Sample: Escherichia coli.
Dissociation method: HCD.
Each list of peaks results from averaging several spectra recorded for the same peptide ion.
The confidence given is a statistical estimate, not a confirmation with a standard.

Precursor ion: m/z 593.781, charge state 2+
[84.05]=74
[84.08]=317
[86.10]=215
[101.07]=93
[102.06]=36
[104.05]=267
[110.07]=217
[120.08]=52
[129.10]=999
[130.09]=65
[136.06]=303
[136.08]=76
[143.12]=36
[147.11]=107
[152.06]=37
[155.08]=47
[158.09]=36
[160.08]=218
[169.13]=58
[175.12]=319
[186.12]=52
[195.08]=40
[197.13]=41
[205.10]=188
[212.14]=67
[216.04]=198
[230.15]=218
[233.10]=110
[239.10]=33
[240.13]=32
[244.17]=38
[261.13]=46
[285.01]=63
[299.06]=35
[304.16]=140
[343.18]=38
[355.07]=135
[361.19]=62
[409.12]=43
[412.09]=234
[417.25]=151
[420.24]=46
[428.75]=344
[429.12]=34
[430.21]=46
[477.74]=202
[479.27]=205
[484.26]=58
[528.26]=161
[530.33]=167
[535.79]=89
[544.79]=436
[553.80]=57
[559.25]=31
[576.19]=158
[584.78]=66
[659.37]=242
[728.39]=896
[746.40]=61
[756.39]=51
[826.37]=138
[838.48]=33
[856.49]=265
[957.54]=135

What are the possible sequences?
MTKS[+79.9663]ELIER (99%)

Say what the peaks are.
84.05	immonium E-H2O
84.08	immonium K-NH3
86.10	immonium L/I
102.06	immonium E
104.05	immonium M
158.09	y1-NH3+
175.12	y1+
205.10	a2+
212.14	TK-H2O internal
230.15	TK internal
233.10	b2+
304.16	y2+
343.18	b3-H2O+
361.19	b3+
417.25	y3+
428.75	y7-H3PO4++
430.21	b4-H3PO4+
477.74	y7++
479.27	y8-H3PO4++
528.26	y8++
530.33	y4+
544.79	precursor-H3PO4++
559.25	b5-H3PO4+
584.78	precursor-H2O++
659.37	y5+
728.39	y6-H3PO4+
826.37	y6+
856.49	y7-H3PO4+
957.54	y8-H3PO4+

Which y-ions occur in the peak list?
y1, y2, y3, y4, y5, y6, y7 and y8.

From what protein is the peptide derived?
Integration host factor subunit beta (ihfB, P0A6Y1), residues 1 to 9.

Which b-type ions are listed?
b2 and b3.

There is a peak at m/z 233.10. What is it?
The peak at m/z 233.10 comes from b2+, that is, the first 2 residues (MT), charge 1+.